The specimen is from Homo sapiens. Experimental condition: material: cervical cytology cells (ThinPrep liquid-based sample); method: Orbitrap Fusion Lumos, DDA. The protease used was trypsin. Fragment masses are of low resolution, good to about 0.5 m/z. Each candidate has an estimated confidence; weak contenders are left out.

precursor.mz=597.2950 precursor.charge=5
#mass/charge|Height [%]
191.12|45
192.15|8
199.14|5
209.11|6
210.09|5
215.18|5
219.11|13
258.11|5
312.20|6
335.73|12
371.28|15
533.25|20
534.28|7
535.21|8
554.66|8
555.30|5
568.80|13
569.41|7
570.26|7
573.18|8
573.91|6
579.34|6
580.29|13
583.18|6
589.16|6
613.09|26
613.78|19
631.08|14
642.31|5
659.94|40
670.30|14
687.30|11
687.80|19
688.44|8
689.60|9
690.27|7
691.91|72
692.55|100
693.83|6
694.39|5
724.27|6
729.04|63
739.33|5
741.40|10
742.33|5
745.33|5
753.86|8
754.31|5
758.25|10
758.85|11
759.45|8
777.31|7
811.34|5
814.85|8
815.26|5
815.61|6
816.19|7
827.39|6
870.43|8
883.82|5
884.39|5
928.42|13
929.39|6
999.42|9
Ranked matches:
* AFEDELRGLDAHLEQIFQEAHGMVAR (probable, 90%)
Elemental formula: C130H200N38O41S | Monoisotopic mass: 2981.4454 Da | Precursor error: -2.3 ppm | Source protein: Spectrin beta chain, erythrocytic (SPTB, P11277) | Protein positions: 681-706 | Precursor neutral mass: 2981.439 Da
Fragment annotation: 191.12 [a2] | 613.09 [y16+++] | 533.25 [y5] | 371.28 [y7++] | 670.30 [y6] | 219.11 [b2] | 335.73 [y6++] | 687.30 [b6-H2O] | 758.85 [y13++] | 741.40 [y7] | 870.43 [y8] | 814.85 [y14++] | 534.28 [y5 isotope] | 693.83 [y12++] | 742.33 [y7 isotope]